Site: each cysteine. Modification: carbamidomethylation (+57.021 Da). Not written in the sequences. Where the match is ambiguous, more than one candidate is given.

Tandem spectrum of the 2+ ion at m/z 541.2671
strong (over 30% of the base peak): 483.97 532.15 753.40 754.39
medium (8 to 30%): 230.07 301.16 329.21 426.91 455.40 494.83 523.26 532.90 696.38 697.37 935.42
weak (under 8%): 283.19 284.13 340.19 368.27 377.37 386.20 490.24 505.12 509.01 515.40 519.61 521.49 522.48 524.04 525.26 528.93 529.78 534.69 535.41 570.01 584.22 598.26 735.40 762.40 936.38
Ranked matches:
#1 DGGVGPDTVHK (99%)
Formula: C45H72N14O17
Precursor error: -0.3 ppm
Matched intensity: 71%
Bond coverage: 8 of 10
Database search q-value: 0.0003
Order taken from the database: P6-D7, T8-V9
Assigned peaks: 284.13 y2; 696.38 y6; 753.40 y7; 377.37 y7(2+); 426.91 y8(2+); 455.40 y9(2+); 483.97 y10(2+); 230.07 b3; 329.21 b4; 386.20 b5; 598.26 b7; 935.42 b10; 735.40 y7-H2O; 301.16 a4; 532.15 precursor-H2O(2+); 697.37 y6+i; 754.39 y7+i; 936.38 b10+i

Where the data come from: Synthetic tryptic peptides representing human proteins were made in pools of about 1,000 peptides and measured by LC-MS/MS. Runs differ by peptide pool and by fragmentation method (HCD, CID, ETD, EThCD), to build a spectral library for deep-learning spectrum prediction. The sample: run type: standard; material: synthetic tryptic peptide pool. Fragmentation was carried out by CID, with Orbitrap Fusion ETD as the instrument. Expect fragment mass errors of up to 0.5 m/z. Source: synthetic peptides.